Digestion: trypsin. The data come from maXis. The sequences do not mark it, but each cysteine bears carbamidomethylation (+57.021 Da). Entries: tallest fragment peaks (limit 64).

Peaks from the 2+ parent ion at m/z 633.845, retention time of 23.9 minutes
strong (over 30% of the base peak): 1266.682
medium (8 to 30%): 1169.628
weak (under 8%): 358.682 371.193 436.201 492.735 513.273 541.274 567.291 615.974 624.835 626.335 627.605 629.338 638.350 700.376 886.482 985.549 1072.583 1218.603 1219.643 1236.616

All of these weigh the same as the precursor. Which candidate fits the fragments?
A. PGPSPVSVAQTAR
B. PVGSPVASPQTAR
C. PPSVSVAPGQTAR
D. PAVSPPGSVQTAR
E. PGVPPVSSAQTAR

Option: C; peptide: PPSVSVAPGQTAR. Matched b and y ions stand at 1 for A, 1 for B, 7 for C, 1 for D and 1 for E.

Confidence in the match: 0.99
Peak annotations:
371.193  internal PSVS
624.835  precursor-H2O++
629.338  y6
638.350  b7
700.376  y7
886.482  y9
985.549  y10
1072.583  y11
1169.628  y12
1266.682  precursor